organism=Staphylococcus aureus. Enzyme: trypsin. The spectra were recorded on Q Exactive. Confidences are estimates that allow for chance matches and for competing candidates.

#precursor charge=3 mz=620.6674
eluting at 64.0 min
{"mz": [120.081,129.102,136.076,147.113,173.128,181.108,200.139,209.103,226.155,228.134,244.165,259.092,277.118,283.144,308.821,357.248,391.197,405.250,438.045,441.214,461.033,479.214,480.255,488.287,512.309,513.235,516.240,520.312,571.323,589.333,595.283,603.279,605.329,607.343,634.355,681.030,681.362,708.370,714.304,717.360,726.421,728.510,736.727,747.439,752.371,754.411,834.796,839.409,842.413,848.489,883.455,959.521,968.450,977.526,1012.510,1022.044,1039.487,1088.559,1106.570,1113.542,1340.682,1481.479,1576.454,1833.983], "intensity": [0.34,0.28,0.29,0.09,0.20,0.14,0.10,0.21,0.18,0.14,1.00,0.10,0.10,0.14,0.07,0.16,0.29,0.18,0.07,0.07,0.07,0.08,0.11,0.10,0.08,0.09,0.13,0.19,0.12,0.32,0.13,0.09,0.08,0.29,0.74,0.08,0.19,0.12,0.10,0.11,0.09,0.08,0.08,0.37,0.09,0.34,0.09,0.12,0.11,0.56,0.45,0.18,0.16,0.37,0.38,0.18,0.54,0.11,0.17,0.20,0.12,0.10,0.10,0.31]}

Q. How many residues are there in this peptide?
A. The peptide has 15 residues.

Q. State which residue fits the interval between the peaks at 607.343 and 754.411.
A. Observed difference: 147.068. Matching residue: phenylalanine (F). Residue mass: 147.068.

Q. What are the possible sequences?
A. KIYTTFEETLNYLPK (99%)

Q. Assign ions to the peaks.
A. imm F = 120.081, y1-H2O+ = 129.102, imm Y = 136.076, y1+ = 147.113, internal LN-CO = 200.139, y2-H2O+ = 226.155, internal LN = 228.134, y2+ = 244.165, internal EE = 259.092, internal FE = 277.118, y3+ = 357.248, internal LNY = 391.197, b3+ = 405.250, internal TTFE = 479.214, b4-H2O+ = 488.287, internal YTTF = 513.235, y4+ = 520.312, b5-H2O+ = 589.333, b5+ = 607.343, y5+ = 634.355, a6+ = 726.421, y6+ = 747.439, b12++ = 752.371, b6+ = 754.411, y7+ = 848.489, b7+ = 883.455, y8-H2O+ = 959.521, y8+ = 977.526, y9-H2O+ = 1088.559, y9+ = 1106.570, b9+ = 1113.542, b11+ = 1340.682

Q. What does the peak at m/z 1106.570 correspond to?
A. m/z 1106.570 is due to y9+, that is, the last 9 residues (EETLNYLPK), charge 1+.

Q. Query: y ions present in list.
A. y1, y2, y3, y4, y5, y6, y7, y8 and y9.

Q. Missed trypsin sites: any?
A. 1; cleavage was missed after K1.